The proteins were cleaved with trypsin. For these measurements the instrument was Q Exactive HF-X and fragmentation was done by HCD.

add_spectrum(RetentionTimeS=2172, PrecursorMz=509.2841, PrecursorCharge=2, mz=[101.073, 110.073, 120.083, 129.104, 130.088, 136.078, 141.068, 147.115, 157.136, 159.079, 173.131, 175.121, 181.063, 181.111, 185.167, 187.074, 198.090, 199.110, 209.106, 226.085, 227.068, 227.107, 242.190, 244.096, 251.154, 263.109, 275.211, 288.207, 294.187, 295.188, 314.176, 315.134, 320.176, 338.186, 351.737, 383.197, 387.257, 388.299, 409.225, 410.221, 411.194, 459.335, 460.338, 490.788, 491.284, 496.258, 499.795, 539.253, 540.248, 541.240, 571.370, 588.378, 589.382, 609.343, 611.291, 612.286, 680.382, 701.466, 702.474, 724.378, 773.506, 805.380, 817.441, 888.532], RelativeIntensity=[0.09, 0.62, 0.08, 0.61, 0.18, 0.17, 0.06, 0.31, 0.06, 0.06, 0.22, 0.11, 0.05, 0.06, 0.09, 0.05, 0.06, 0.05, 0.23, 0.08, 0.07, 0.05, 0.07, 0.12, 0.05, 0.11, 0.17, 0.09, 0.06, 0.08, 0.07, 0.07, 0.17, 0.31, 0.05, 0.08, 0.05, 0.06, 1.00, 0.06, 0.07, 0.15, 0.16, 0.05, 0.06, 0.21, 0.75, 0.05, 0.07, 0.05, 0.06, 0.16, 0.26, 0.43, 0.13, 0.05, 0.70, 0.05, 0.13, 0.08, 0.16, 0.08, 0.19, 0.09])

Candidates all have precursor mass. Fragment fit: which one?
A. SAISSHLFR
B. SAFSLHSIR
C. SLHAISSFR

C
The b and y ion matches total 2 for A, 3 for B and 7 for C.

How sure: 0.99
Interpreted peaks: 175.12 is y1; 496.26 is y4; 680.38 is y6; 817.44 is y7; 338.19 is b3; 409.23 is b4; 609.34 is b6; 320.18 is b3-H2O; 173.13 is a2; 110.07 is Imm-H; 120.08 is Imm-F